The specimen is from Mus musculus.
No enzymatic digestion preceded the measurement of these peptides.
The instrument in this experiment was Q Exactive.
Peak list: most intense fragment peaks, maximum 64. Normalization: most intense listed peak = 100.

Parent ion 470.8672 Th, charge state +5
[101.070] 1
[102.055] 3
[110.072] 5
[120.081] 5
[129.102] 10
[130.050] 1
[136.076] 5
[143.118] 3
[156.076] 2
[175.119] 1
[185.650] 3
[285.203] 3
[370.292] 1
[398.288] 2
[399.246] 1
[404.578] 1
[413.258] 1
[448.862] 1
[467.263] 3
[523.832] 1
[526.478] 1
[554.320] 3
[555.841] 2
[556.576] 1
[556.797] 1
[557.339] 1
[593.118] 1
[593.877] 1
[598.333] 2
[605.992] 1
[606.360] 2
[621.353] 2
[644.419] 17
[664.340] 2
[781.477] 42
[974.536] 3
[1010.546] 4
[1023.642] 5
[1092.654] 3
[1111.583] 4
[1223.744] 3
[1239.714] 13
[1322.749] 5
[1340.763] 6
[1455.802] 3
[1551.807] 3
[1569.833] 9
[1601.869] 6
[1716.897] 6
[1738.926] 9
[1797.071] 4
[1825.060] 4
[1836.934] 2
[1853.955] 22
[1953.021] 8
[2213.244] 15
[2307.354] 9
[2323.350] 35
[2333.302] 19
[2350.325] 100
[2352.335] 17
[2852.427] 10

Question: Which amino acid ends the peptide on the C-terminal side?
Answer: It is histidine (H).

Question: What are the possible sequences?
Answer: RKIVDGRVVSETNDTRVLRH (0.99)

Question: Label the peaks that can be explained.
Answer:
* 781.477 = y6
* 1853.955 = y16
* 1239.714 = b11
* 1569.833 = b14
* 1738.926 = y15
* 1953.021 = y17
* 1340.763 = b12
* 110.072 = immonium H
* 1023.642 = b9
* 1322.749 = b12-H2O
* 1010.546 = y8
* 1092.654 = b10-H2O
* 285.203 = b2
* 1551.807 = b14-H2O
* 467.263 = parent-H2O⁵⁺
* 102.055 = immonium E
* 1836.934 = y16-NH3
* 555.841 = b10²⁺
* 398.288 = b3
* 156.076 = y1
* 664.340 = y11²⁺
* 370.292 = a3
* 413.258 = b7²⁺

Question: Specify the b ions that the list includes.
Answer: b2, b3, b7, b9, b10, b11, b12 and b14.

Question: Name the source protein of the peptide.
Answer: Keratin, type I cytoskeletal 18 (Krt18, P05784), residues 404 to 423.

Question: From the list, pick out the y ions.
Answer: y1, y6, y8, y11, y15, y16 and y17.